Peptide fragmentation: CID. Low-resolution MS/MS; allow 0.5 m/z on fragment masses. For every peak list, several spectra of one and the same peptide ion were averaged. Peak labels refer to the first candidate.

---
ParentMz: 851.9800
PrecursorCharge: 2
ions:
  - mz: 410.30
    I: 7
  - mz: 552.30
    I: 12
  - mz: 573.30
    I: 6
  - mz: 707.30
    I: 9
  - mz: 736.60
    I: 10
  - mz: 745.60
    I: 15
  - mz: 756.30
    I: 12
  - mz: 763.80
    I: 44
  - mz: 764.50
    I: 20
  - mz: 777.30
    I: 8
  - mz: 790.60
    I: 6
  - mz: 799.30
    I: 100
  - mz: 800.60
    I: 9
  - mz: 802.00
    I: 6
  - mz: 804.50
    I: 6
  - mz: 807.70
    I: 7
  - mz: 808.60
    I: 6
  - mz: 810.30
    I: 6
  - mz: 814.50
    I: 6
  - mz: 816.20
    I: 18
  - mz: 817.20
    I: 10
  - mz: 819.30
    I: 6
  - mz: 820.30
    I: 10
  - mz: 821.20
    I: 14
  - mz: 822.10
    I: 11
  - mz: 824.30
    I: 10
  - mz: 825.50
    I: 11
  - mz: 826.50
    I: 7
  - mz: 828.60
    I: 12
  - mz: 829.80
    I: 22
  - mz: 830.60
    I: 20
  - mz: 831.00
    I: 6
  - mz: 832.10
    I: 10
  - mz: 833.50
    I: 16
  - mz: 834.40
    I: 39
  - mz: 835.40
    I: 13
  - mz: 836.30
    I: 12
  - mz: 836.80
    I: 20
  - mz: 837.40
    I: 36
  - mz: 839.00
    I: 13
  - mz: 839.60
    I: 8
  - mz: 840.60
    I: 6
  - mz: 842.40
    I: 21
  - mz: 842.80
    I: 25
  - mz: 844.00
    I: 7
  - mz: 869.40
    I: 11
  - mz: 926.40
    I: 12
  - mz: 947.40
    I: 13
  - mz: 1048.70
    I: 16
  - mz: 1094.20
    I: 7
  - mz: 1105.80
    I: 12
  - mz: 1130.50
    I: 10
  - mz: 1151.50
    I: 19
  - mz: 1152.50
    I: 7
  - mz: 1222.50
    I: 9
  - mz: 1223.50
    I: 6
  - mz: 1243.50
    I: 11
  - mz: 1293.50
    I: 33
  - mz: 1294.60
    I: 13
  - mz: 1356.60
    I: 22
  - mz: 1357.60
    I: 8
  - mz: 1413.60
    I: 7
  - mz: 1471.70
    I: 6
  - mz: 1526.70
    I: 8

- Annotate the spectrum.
  y6 = 573.30, y8 = 777.30, y9 = 834.40, y10 = 947.40, y12 = 1151.50, y13 = 1222.50, y14 = 1293.50, b4 = 410.30, b6 = 552.30, b8 = 756.30, b9 = 869.40, b10 = 926.40, b12 = 1130.50, b13 = 1243.50, b14 = 1356.60, b15 = 1413.60, b16 = 1526.70, y16-H2O = 1471.70, precursor-H2O²⁺ = 842.80, y9+i = 835.40, y12+i = 1152.50, y13+i = 1223.50, y14+i = 1294.60, b14+i = 1357.60

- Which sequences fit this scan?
  NVPVAAGFLGGFLLGLAS
Certainty: 99%
Other contenders: none close

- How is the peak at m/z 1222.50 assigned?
  The ion observed at m/z 1222.50 is y13. It represents the last 13 residues (AGFLGGFLLGLAS), charge 1+.

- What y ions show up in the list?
  y6, y8, y9, y10, y12, y13 and y14.

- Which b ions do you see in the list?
  b4, b6, b8, b9, b10, b12, b13, b14, b15 and b16.